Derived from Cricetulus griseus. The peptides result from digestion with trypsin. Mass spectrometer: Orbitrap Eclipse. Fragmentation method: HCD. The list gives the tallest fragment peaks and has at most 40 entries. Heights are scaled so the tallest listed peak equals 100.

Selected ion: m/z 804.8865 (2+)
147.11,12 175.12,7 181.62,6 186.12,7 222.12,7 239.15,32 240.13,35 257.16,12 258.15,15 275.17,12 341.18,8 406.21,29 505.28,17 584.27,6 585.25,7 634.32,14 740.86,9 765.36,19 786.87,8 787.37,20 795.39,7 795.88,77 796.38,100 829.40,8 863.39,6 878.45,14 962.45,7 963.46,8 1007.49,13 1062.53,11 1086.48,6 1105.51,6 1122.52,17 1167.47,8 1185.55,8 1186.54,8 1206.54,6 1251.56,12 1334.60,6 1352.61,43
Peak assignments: 147.11 = y1 +K | 275.17 = y2 +Q | 406.21 = y3 +M | 505.28 = y4 +V | 634.32 = y5 +E | 765.36 = y6 +M | 878.45 = y7 +L | 1007.49 = y8 +E | 1122.52 = y9 +D | 1251.56 = y10 +E | 1352.61 = y11 +T | 740.86 = y12++ +K | 257.16 = b2 +QK | 1334.60 = b11 | 258.15 = y2-NH3 | 239.15 = b2-H2O | 240.13 = b2-NH3 | 341.18 = b3-NH3 | 584.27 = b5-H2O | 585.25 = b5-NH3 | 1086.48 = b9-H2O | 1185.55 = b10-H2O | 1186.54 = b10-NH3 | 795.88 = prec-H2O++ | 796.38 = prec-NH3++
Top candidate: QKTEDELMEVMQK (confidence 0.99)
PTMs: none
Calculated mass: 1607.7535 Da
Mass error: +3.1 ppm
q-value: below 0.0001
Protein: Carboxylic ester hydrolase (LOC100769145, A0A8C2MA83)
Measured neutral mass: 1607.758 Da
Order not fixed by the main ion series: none